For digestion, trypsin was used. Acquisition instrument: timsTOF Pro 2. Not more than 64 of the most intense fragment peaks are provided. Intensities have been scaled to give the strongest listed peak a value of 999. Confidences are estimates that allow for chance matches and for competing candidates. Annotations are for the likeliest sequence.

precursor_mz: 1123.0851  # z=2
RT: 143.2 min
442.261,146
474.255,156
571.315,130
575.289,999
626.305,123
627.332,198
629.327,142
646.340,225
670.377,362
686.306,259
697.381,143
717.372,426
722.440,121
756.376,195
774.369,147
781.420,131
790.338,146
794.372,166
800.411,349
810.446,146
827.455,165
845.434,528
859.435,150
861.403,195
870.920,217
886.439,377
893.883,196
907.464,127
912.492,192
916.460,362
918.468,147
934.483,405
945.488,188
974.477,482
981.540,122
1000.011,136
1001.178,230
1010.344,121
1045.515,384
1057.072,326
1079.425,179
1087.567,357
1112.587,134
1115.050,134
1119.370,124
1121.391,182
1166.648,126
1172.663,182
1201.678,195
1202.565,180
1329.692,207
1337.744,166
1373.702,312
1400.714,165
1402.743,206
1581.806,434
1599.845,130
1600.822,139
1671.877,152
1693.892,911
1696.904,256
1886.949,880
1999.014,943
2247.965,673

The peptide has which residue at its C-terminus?
Aspartate [D].

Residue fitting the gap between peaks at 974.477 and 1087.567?
A residue mass of 113.084, that of leucine or isoleucine (L/I), matches the observed gap of 113.090.

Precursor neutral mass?
Result 2244.156 Da; calc: (m/z − 1.00728) × 2.

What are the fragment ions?
y(5)	474.255
b(6)	627.332
y(7)	646.340
y(8)	717.372
b(8)	827.455
y(9)	845.434
y(10)	916.460
b(9)	974.477
y(11)	1045.515
b(10)	1087.567
b(12)	1329.692
b(13)	1400.714
b(15)-18	1581.806
b(15)	1599.845
y(16)-18	1600.822
b(20)	1999.014

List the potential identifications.
* LISPESTVM[Oxidation]LLEAQAATGGIID: 0.99

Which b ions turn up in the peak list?
b6, b8, b9, b10, b12, b13, b15 and b20.

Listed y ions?
y5, y7, y8, y9, y10 and y11.

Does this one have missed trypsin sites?
The peptide contains none.